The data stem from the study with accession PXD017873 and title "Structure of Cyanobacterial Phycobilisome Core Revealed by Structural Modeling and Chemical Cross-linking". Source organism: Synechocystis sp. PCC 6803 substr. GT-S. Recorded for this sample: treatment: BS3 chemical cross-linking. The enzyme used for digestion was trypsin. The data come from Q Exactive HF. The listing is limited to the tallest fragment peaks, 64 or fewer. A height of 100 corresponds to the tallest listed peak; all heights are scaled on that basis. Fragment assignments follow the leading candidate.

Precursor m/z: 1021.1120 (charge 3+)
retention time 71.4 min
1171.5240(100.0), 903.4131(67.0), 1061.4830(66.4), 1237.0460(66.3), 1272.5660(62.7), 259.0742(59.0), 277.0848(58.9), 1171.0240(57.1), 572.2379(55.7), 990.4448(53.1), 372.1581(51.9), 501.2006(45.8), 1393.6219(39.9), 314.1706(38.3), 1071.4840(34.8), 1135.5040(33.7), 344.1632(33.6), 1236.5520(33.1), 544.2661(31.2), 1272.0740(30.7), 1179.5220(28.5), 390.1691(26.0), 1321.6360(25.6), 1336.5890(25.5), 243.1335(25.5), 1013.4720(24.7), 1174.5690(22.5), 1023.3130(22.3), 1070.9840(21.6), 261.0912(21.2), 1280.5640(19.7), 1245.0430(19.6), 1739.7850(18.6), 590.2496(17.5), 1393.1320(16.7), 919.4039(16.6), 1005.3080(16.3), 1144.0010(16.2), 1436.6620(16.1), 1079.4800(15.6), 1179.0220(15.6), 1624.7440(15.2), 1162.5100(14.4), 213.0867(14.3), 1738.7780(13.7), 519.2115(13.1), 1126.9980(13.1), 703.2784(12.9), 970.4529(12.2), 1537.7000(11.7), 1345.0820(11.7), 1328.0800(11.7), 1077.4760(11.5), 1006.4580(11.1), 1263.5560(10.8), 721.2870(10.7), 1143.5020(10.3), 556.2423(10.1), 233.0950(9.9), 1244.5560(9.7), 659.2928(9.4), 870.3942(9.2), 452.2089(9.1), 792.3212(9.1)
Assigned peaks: 544.2661 -> y4 | 659.2928 -> y5 | 903.4131 -> y7 | 452.2089 -> y7++ | 990.4448 -> y8 | 1061.4830 -> y9 | 1174.5690 -> y10 | 1321.6360 -> y11 | 1436.6620 -> y12 | 1537.7000 -> y13 | 1624.7440 -> y14 | 1738.7780 -> y15 | 1013.4720 -> y18++ | 1070.9840 -> y19++ | 1135.5040 -> y20++ | 1171.0240 -> y21++ | 1236.5520 -> y22++ | 1336.5890 -> y24++ | 1393.1320 -> y25++ | 277.0848 -> b2 | 390.1691 -> b3 | 519.2115 -> b4 | 590.2496 -> b5 | 721.2870 -> b6 | 792.3212 -> b7 | 1126.9980 -> y20-NH3++ | 1162.5100 -> y21-NH3++ | 1263.5560 -> y23-NH3++ | 213.0867 -> b2-CH4SO | 259.0742 -> b2-H2O | 372.1581 -> b3-H2O | 501.2006 -> b4-H2O | 572.2379 -> b5-H2O | 703.2784 -> b6-H2O | 233.0950 -> internal MT | 243.1335 -> internal IE | 314.1706 -> internal IEA | 1071.4840 -> y19++ isotope | 1171.5240 -> y21++ isotope | 1237.0460 -> y22++ isotope | 1393.6219 -> y25++ isotope | 1739.7850 -> y15 isotope
Top candidate: EM(ox)IEAMAEDSSLNSTDFIASPFDHMTR, probability 0.99
Mods: oxidation on M2
Molecular formula: C128H197N33O48S3
Calculated mass: 3060.3151 Da
Backbone bonds with an ion: 19 of 26
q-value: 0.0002
Source protein: Allophycocyanin subunit beta-18 (apcF, P74551)
Precursor neutral mass: 3060.314 Da
Residues whose order the peaks leave open: E1-M2, S10-L12, P21-F22, H24-R27